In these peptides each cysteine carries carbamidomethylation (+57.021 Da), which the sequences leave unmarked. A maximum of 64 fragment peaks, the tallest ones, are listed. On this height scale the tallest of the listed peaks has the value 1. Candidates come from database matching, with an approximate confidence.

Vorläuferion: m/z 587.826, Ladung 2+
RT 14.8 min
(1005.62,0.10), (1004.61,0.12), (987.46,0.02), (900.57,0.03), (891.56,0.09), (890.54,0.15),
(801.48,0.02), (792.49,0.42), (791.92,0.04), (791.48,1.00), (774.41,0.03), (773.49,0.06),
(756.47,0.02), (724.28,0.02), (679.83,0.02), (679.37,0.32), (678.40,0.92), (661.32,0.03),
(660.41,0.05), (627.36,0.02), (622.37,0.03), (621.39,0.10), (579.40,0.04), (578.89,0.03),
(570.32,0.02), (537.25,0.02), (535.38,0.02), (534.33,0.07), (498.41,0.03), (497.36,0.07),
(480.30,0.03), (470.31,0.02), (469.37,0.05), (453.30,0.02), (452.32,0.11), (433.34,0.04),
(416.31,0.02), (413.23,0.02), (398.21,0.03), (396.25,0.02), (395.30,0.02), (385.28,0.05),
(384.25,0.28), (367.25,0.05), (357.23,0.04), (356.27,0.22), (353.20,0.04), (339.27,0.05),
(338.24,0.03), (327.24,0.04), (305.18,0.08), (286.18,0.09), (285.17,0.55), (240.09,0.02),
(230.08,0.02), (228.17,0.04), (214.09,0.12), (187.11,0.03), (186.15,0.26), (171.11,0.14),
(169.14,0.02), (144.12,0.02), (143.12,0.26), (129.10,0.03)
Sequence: GINVLGSTQGTK
How sure: almost certain, 99%
PTMs: none; Chemical formula: C49H87N15O18; Monoisotopic mass: 1173.6354 Da; Matched intensity: 72%; Protein match: Alcohol dehydrogenase zinc-binding domain protein (Nmar_1622, A9A640); Location: 296-307; Organism: Nitrosopumilus maritimus; Neutral mass: 1173.637 Da; Order taken from the database: G1-I2, G10-K12
Fragment matches:
mz,ion
305.18,y3
433.34,y4
534.33,y5
621.39,y6
678.40,y7
791.48,y8
890.54,y9
1004.61,y10
171.11,b2
285.17,b3
384.25,b4
497.36,b5
129.10,y1-H2O
416.31,y4-NH3
660.41,y7-H2O
773.49,y8-H2O
367.25,b4-NH3
480.30,b5-NH3
143.12,a2
356.27,a4
469.37,a5
578.89,precursor-H2O(2+)
385.28,b4 iso1
498.41,b5 iso1
535.38,y5 iso1
622.37,y6 iso1
679.37,y7 iso1
891.56,y9 iso1

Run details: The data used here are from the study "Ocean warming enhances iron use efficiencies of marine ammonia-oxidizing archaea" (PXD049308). Species: Nitrosopumilus maritimus SCM1. Sample details: strain: SCM1; material: whole cells; medium: trace metal clean medium with 1 mM ammonia. The enzyme used for digestion was trypsin. Spectrometer: Orbitrap Fusion. Fragment m/z values are accurate only to about 0.5.